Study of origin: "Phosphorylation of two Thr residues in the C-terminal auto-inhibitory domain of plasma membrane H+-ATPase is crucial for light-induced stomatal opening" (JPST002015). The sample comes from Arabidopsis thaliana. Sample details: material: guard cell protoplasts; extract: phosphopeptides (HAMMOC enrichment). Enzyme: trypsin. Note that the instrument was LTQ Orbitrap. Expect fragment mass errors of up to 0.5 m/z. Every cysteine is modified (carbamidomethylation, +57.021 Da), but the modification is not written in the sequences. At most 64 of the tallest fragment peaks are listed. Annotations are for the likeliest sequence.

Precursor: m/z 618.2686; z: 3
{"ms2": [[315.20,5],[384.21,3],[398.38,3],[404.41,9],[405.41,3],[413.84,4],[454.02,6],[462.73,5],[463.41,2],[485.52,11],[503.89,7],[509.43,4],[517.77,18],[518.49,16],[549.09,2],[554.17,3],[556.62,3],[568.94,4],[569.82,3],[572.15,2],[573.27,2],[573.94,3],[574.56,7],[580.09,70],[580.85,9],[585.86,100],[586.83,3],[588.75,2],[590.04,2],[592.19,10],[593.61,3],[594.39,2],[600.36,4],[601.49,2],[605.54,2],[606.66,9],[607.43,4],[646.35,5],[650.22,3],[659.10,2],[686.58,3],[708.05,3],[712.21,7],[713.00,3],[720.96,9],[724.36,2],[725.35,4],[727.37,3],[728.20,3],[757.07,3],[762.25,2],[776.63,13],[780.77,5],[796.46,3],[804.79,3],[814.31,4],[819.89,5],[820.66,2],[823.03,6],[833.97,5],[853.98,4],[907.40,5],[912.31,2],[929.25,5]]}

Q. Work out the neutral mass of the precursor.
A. 1851.784 Da. Working: subtract the proton mass 1.00728 from the m/z, then multiply by 3.

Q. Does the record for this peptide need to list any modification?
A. Yes, the peptide bears phosphorylation on S12.

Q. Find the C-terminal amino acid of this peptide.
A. Lysine, i.e. K.

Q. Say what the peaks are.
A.
315.20,y_3 +PAK
724.36,y_6 +NKS[Phospho]
776.63,y_13(2+)
554.17,b_4
814.31,b_6 +LF
384.21,y_4-98
592.19,y_5-18
485.52,y_13-98(3+)
720.96,b_12-98(2+)
585.86,p-98(3+)

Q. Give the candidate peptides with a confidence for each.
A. WDHDLFDEANKS[Phospho]PAK
How sure: confident, 99%

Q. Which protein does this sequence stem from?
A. At3g19650 (At3g19650, Q9LJN1), residues 272 to 286 (other genes whose proteins hold it: 1).

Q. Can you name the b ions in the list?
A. b4 and b6.

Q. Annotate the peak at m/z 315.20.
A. That peak, m/z 315.20, is y_3: the last 3 residues (PAK), charge 1+.

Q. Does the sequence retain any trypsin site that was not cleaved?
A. After K11; 1 in total.